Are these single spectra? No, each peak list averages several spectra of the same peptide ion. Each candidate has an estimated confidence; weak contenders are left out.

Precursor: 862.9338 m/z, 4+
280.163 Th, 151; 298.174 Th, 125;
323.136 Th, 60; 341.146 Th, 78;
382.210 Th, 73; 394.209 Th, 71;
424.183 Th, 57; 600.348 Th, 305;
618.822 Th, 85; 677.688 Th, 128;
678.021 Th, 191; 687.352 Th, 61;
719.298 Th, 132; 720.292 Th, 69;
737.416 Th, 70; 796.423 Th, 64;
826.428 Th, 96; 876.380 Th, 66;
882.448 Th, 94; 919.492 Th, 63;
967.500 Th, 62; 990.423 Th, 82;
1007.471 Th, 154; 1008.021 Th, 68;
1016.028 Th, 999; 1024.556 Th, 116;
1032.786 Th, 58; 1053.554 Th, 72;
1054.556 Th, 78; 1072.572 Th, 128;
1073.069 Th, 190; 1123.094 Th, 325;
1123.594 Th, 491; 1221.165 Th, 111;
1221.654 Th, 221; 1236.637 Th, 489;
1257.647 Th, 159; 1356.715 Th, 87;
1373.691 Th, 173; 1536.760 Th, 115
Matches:
  ETQTNYGVN(+0.98)PVTLPAVNIYHPDSSIHPGGLTR (fair)
  ETQTN(+0.98)YGVNPVTLPAVNIYHPDSSIHPGGLTR (speculative)
From protein: Catecholate siderophore receptor Fiu (fiu, P75780) | Organism: Escherichia coli
Annotated peaks (first sequence): 600.35 -> y6, 1024.56 -> y10, 1236.64 -> y12, 618.82 -> y12++, 1373.69 -> y13, 687.35 -> y13++, 1536.76 -> y14, 882.45 -> y16++, 967.50 -> y18++, 1016.03 -> y19++, 677.69 -> y19+++, 1072.57 -> y20++, 1123.09 -> y21++, 1221.17 -> y23++, 341.15 -> b3-H2O, 719.30 -> b6-H2O, 720.29 -> b6-NH3, 876.38 -> b8-NH3, 990.42 -> b9-H2O, 280.16 -> int PVT-H2O, 298.17 -> int PVT, 382.21 -> int PAVN, 678.02 -> y19+++ isotope, 1073.07 -> y20++ isotope, 1123.59 -> y21++ isotope, 1221.65 -> y23++ isotope

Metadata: Sample organism: Escherichia coli. The spectra were recorded with HCD fragmentation.